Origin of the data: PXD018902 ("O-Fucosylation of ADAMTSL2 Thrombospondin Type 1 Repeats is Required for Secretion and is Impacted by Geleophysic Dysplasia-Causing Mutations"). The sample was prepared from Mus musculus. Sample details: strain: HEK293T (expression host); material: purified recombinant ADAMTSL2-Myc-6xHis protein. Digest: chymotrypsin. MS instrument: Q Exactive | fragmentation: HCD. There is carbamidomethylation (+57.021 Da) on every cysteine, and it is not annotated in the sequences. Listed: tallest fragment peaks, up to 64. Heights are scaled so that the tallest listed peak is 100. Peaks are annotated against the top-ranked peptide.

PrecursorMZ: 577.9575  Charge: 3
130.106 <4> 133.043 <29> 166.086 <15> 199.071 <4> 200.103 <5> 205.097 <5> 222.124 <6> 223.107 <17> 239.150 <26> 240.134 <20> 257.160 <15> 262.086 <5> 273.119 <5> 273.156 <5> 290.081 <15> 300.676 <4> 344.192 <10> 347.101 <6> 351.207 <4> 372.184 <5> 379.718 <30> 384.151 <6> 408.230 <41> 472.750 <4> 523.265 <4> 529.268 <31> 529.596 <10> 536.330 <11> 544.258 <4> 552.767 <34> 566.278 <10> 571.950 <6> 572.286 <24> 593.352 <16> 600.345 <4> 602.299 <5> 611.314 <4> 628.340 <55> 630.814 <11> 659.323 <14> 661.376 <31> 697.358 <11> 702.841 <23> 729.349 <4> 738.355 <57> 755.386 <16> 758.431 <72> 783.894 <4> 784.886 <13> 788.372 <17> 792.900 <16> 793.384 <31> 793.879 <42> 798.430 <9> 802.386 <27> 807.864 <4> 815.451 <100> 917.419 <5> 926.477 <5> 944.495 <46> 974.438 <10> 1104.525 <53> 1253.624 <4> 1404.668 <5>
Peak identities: 166.09 y1; 223.11 y2; 351.21 y3; 408.23 y4; 661.38 y6; 758.43 y7; 379.72 y7^2+; 815.45 y8; 944.50 y9; 472.75 y9^2+; 1104.53 y10; 552.77 y10^2+; 602.30 y11^2+; 630.81 y12^2+; 659.32 y13^2+; 1404.67 y14; 702.84 y14^2+; 738.36 y15^2+; 802.39 y16^2+; 257.16 b2; 529.27 b6; 628.34 b7; 788.37 b8; 917.42 b9; 974.44 b10; 755.39 b15^2+; 783.89 b16^2+; 205.10 y2-H2O; 798.43 y8-NH3; 926.48 y9-H2O; 544.26 y10-NH3^2+; 729.35 y15-H2O^2+; 793.38 y16-H2O^2+; 793.88 y16-NH3^2+; 239.15 b2-H2O; 240.13 b2-NH3; 611.31 b7-NH3; 600.35 a7; 571.95 p-H2O^3+; 572.29 p-NH3^3+; 200.10 int(QA); 262.09 int(CE-CO); 273.12 int(ASGG); 290.08 int(CE); 347.10 int(CEG); 536.33 int(PPRGK); 593.35 int(PPRGKG); 133.04 imm. C(cam)
Candidate sequences:
  KQASGGVCEGPPRGKGF (prob. 0.99)
Modified residues: only the fixed ones
Formula: C73H118N24O23S
Calculated monoisotopic mass: 1730.8522 Da
Error: -0.9 ppm
Backbone bonds with an ion: 15 of 16
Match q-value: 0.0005
Species: Mus musculus
Peptide ends: one end was not made by the enzyme
Stretches of unproven order: P12-R13